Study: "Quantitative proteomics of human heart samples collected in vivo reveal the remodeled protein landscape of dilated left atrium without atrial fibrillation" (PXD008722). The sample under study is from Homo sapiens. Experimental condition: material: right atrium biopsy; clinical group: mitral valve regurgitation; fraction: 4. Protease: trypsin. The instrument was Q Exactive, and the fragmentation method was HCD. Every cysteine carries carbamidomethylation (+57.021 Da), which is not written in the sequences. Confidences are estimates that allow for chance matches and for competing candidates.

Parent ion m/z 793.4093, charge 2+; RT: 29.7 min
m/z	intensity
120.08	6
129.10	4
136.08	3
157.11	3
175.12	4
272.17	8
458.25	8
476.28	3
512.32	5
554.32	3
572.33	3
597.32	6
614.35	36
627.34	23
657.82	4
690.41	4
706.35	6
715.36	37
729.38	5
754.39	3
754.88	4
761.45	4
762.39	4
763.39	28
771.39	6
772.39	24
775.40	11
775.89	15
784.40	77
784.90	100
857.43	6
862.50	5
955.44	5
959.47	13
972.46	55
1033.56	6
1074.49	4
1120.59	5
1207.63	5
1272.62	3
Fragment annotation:
175.12: y1
272.17: y2
614.35: y4
729.38: y5
959.47: y7
1074.49: y8
715.36: y11^2
512.32: b4
627.34: b5
857.43: b7
972.46: b8
657.82: b10^2
706.35: b11^2
157.11: y1-18
597.32: y4-17
955.44: b8-17
784.40: precursor-18^2
784.90: precursor-17^2
Likeliest peptide: RLIEDTEDWRPR (confident)
Mods: none
Matched intensity: 72%
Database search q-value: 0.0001
Protein: PDZ and LIM domain protein 5 (PDLIM5, Q96HC4)
Residues the ladder does not order: L2-E4, T6-E7, W9-R10